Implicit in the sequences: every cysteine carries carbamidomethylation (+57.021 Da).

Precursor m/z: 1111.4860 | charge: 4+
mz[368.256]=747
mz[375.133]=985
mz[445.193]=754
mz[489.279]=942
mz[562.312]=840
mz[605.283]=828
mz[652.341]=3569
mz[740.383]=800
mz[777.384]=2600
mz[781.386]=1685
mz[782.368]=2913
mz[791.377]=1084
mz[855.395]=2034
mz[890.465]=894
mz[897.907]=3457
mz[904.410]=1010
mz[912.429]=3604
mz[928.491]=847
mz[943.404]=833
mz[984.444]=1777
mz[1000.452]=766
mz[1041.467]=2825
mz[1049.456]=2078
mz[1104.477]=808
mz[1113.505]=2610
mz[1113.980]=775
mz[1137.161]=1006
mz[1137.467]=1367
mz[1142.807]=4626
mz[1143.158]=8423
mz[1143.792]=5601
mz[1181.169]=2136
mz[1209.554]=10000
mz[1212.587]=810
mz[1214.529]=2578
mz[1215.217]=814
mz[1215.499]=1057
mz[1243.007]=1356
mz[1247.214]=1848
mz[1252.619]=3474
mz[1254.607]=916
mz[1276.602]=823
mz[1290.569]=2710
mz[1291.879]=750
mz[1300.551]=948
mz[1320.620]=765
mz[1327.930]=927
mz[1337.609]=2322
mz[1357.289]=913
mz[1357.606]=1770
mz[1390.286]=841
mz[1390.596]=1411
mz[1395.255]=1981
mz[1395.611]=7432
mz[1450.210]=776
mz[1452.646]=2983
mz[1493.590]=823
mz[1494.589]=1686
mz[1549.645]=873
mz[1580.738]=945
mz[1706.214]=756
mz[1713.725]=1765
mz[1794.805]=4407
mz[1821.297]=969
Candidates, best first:
1. MQDSLEVTLPSKQEEEDEEEEEEEKDQPAEMEYLNSR (99%)
Mass error: +2.0 ppm | Bond coverage: 17 of 36 | Source protein: Transcription cofactor vestigial-like protein 3 (VGLL3, A8MV65) | Location: 51-87 | Neutral mass: 4441.915 Da
What each peak is: [(375.133, "b3"), (445.193, "internal DSLE"), (489.279, "y4"), (605.283, "y10^2"), (652.341, "y5"), (781.386, "y6"), (782.368, "y13-17^2"), (855.395, "y14^2"), (904.410, "b8"), (912.429, "y7"), (984.444, "y16^2"), (1041.467, "y8"), (1104.477, "y18-18^2"), (1142.807, "y28^3"), (1209.554, "y10"), (1247.214, "y31^3"), (1327.930, "y33^3"), (1337.609, "y11"), (1452.646, "y12"), (1493.590, "y24^2"), (1580.738, "y13"), (1713.725, "y28^2")]

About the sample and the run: Sample from Homo sapiens. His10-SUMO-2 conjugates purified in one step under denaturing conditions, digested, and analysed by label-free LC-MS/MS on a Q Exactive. Sample conditions: strain: U2OS; treatment: untreated; time: 0 h; extract: His10-SUMO-2 conjugate purification (denaturing). Proteins were digested with trypsin. Fragmentation by HCD.